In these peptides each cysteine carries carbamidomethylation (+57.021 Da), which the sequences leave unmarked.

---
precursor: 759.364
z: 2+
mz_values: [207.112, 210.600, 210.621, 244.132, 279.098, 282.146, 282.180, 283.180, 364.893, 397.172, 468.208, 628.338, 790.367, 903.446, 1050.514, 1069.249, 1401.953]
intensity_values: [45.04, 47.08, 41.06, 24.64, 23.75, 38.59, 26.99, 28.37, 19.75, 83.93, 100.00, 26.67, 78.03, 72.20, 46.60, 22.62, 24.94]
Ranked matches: {"(pyro)-QAVDAFIEQTQER": 0.90}
Chemical formula: C65H100N18O24 | Intensity explained: 56% | From protein: Argininosuccinate synthase (argG, B1XN65) | Position in protein: 324-336 | Precursor neutral mass: 1516.713 Da | Stretches of unproven order: Q1-V3, E8-R13
Assigned peaks: b3 at 282.146 | b4 at 397.172 | b5 at 468.208 | y6 at 790.367 | y7 at 903.446 | y8 at 1050.514

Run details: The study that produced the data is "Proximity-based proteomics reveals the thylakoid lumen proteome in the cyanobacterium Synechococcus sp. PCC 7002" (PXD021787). Species in the dataset: Synechococcus sp. and Picosynechococcus sp. PCC 7002. APEX2 proximity labelling was used to map the thylakoid lumen proteome of the cyanobacterium Synechococcus sp. PCC 7002. Biotinylated proteins from cells expressing lumen-targeted PsbU-APEX2 were compared with those from cells expressing cytoplasmic GFP-APEX2 (two independent samples each) by label-free proteomics. Conditions of this sample: strain: PCC 7002; material: cells; medium: A+ medium, 37 °C, continuous light; treatment: biotin-phenol 2.5 mM 30 min then H2O2 10 mM 1 min (APEX2 labelling); extract: streptavidin enrichment of biotinylated proteins, on-bead trypsin digest. Protease used: trypsin. Instrument: Q Exactive HF-X. Charge deconvolution was applied to those fragments whose charge was readable.